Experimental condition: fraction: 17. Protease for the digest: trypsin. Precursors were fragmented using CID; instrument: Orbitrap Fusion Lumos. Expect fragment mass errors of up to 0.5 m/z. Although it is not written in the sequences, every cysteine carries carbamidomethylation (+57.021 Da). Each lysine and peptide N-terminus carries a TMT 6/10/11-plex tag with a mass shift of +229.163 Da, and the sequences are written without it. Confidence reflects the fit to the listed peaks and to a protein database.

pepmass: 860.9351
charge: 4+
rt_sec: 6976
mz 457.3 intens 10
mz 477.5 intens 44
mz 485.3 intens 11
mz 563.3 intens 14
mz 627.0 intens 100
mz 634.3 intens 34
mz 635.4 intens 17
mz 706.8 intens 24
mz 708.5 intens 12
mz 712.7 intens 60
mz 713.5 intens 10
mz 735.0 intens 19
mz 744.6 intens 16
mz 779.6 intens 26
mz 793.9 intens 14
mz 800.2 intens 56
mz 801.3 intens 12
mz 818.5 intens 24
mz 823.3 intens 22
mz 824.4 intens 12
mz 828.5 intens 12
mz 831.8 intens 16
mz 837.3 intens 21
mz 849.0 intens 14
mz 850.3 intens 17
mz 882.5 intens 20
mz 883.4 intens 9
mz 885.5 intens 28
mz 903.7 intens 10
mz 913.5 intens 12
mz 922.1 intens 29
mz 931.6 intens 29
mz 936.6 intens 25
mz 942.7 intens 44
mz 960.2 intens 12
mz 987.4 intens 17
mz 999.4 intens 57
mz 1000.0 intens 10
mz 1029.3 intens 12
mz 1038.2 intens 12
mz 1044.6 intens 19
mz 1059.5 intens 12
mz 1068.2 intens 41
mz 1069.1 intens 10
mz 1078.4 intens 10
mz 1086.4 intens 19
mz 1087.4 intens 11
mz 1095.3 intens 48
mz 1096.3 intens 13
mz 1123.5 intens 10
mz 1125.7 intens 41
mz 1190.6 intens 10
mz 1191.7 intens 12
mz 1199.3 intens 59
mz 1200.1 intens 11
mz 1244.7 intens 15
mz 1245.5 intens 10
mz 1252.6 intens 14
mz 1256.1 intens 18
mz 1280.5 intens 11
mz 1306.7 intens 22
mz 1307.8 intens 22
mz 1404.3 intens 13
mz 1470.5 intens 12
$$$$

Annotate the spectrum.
{"y4": 485.3, "y9": 882.5, "y10++ +A": 477.5, "y13 +GLE": 1252.6, "y13++": 627.0, "y15++ +TD": 735.0, "y18++ +AVM": 885.5, "y19++ +N": 942.7, "y20++ +N": 999.4, "y21++ +H": 1068.2, "y21+++": 712.7, "y22++ +D": 1125.7, "y23++ +F": 1199.3, "y27++": 1404.3, "b3 +SFV": 563.3, "b4 +A": 634.3, "b6 +PS": 818.5, "b7 +I": 931.6, "b8 +L": 1044.6, "b9 +F": 1191.7, "b10 +D": 1306.7, "b12++ +HN": 779.6, "b18++": 1095.3, "b19++ +G": 1123.5, "b21++ +LE": 1244.7, "b22++ +A": 1280.5, "y16++ or y23+++": 800.2, "y27+++ or y10-NH3": 936.6, "b16++ or y29-H2O+++": 987.4, "b4 isotope": 635.4, "y9 isotope": 883.4, "b10 isotope": 1307.8}

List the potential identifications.
1. SFVAPSILFDHNNAVMTDGLEAPGAGDRPGR: 99%

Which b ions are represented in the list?
b3, b4, b6, b7, b8, b9, b10, b12, b18, b19, b21 and b22.